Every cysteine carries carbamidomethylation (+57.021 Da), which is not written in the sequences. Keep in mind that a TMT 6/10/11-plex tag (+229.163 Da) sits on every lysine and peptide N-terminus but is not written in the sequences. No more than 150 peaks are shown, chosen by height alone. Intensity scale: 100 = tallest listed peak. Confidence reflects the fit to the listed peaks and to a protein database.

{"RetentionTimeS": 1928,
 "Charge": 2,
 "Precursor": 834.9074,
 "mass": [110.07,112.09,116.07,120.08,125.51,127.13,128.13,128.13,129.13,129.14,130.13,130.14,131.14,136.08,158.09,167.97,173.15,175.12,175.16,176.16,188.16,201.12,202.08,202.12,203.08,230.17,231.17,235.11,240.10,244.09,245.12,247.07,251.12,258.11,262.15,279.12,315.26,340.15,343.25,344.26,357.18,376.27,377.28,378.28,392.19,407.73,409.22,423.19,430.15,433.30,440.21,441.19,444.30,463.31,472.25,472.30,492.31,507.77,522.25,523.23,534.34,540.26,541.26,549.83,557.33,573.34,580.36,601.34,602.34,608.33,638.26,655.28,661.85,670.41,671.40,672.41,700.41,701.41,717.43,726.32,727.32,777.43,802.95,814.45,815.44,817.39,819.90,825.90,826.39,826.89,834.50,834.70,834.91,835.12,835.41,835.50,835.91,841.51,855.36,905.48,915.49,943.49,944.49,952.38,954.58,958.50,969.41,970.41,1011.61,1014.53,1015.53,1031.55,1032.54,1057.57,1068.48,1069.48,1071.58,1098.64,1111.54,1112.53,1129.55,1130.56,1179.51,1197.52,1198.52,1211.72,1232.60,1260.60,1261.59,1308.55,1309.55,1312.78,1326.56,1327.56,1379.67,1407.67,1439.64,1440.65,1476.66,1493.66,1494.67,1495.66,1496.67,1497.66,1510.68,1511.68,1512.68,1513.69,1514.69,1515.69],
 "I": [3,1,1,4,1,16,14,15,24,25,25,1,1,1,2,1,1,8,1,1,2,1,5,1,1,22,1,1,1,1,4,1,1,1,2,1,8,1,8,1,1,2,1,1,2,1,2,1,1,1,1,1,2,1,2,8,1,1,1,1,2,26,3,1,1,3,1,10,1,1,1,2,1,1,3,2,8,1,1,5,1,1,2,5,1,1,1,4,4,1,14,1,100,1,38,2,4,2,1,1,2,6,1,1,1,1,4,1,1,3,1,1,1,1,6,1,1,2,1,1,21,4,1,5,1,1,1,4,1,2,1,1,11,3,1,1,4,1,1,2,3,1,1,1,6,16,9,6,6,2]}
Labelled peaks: 834.91 precursor++, 835.41 precursor++ isotope, 540.26 y4, 129.14 reporter, 130.13 reporter, 129.13 reporter, 230.17 tag ion, 1129.55 b8, 127.13 reporter, 128.13 reporter, 128.13 reporter, 1326.56 y11, 601.34 b3, 175.12 y1, 315.26 a1, 343.25 b1, 472.30 b2, 700.41 b4, 1068.48 y9, 943.49 b6, 726.32 y6, 1197.52 y10, 814.45 b5, 825.90 precursor-H2O++, 120.08 immonium F, 969.41 y8, 1130.56 b8 isotope, 826.39 precursor-H2O++ isotope, 835.91 precursor++ 2nd isotope, 1260.60 b9, 245.12 y2-NH3, 1327.56 y11 isotope, 541.26 y4 isotope, 573.34 a3, 1014.53 b7, 392.19 y3-NH3, 158.09 y1-NH3, 1308.55 y11-H2O, 262.15 y2, 655.28 y5, 409.22 y3, 915.49 a6, 672.41 a4, 444.30 a2, 131.14 reporter, 112.09 immonium R-NH3, 231.17 tag ion isotope, 244.09 internal-NE, 1112.53 b8-NH3, 430.15 internal-NEAD, 952.38 y8-NH3, 1198.52 y10 isotope, 1407.67 b10, 602.34 b3 isotope, 855.36 y7, 130.14 reporter, 1069.48 y9 isotope, 522.25 y4-H2O, 944.49 b6 isotope, 523.23 y4-NH3, 1111.54 b8-H2O, 638.26 y5-NH3, 970.41 y8 isotope, 1261.59 b9 isotope, 1309.55 y11-H2O isotope, 701.41 b4 isotope, 826.89 precursor-H2O++ 2nd isotope, 727.32 y6 isotope, 1179.51 y10-H2O, 251.12 internal-MF-CO, 235.11 internal-FS, 344.26 b1 isotope, 1015.53 b7 isotope, 1379.67 a10, 247.07 internal-DM, 1232.60 a9, 279.12 internal-MF
Rank 1: IEEVNEADMFSR, probability 99%
Modifications: only the fixed ones; Chemical formula: C68[13C]4H114N17[15N]O25S; Monoisotopic mass: 1667.8028 Da; Matched intensity: 79%; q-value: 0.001

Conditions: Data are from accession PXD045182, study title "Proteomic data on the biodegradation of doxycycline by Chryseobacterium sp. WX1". The analysed material came from Chryseobacterium sp. P567. Experimental condition: strain: WX1; material: cells; time: 24 h; medium: doxycycline degradation medium. Digestion was done with trypsin. Spectra were recorded on Orbitrap Exploris 480 using HCD fragmentation.